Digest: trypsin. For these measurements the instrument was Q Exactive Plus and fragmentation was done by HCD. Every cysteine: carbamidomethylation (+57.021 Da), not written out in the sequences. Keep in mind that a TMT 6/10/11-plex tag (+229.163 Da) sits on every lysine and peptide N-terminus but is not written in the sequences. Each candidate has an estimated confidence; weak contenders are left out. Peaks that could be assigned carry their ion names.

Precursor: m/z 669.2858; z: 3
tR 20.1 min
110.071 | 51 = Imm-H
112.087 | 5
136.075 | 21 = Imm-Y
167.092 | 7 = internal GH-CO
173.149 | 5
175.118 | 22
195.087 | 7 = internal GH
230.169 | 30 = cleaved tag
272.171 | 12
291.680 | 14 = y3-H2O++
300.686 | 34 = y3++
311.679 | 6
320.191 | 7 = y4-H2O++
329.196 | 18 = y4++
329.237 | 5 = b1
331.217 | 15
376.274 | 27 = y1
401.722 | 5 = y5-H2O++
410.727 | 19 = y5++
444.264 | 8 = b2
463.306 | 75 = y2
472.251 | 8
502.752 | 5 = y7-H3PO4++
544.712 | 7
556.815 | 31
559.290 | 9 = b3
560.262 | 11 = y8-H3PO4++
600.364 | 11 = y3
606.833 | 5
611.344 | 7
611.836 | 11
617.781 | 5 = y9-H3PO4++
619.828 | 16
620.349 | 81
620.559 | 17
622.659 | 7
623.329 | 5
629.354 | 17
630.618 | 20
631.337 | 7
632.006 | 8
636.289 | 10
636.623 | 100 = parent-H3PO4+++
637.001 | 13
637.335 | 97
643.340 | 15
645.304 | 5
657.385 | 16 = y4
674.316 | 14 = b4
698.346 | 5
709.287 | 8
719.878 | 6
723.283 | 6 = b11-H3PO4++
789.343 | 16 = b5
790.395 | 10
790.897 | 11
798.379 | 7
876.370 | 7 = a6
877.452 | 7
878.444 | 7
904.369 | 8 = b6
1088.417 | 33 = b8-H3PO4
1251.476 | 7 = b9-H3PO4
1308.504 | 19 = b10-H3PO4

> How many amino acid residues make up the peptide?
Length: 13 residues.

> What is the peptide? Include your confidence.
- VDDDDDS[Phospho]DYGHSK | 0.99

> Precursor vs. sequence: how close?
The m/z should be 669.2858 in theory, so the error is 0.0 ppm.